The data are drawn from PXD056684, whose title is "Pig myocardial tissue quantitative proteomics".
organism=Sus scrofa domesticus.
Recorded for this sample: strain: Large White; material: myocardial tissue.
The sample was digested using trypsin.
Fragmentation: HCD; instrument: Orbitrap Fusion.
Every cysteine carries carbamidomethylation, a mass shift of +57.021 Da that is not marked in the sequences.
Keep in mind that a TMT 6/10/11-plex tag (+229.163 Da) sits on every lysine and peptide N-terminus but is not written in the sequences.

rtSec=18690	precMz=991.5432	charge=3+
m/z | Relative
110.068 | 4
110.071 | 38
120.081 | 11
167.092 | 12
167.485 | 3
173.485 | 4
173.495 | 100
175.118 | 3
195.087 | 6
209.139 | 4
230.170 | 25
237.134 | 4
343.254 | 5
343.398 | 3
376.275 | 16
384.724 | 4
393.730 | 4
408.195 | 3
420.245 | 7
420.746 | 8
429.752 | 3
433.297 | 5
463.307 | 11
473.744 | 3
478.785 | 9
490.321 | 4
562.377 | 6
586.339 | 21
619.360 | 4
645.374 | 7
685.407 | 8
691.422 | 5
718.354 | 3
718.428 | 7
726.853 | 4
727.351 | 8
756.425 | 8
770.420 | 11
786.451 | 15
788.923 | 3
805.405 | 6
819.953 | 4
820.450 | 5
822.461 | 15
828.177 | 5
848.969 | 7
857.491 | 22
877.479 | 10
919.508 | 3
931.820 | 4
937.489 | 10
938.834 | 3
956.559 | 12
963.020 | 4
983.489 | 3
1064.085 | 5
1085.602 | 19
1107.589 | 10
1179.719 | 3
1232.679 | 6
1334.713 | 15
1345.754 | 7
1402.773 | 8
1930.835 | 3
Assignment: LGADVTAVEFLGHVGGIGIDMEVSK
Reliability: 99%
Could also be: none close
Modified residues: only the fixed ones | Precursor error: -0.6 ppm | Share of listed intensity explained: 55% | Cleavages seen: 19 of 24 | Measured neutral mass: 2971.608 Da | Order not shown by the fragments: G2-D4, G15-I17, G18-I19
Ion assignments:
* 110.071 = H immonium
* 120.081 = F immonium
* 167.092 = internal GH-CO
* 195.087 = internal GH
* 209.139 = internal HV-CO
* 230.170 = whole tag
* 237.134 = internal HV
* 343.254 = b1
* 376.275 = y1
* 463.307 = y2
* 562.377 = y3
* 586.339 = b4
* 685.407 = b5
* 691.422 = y4
* 770.420 = b13++
* 786.451 = b6
* 819.953 = b14++
* 820.450 = b14++ iso1
* 822.461 = y5
* 857.491 = b7
* 937.489 = y6
* 956.559 = b8
* 1085.602 = b9
* 1107.589 = y8
* 1232.679 = b10
* 1334.713 = y11
* 1345.754 = b11
* 1402.773 = b12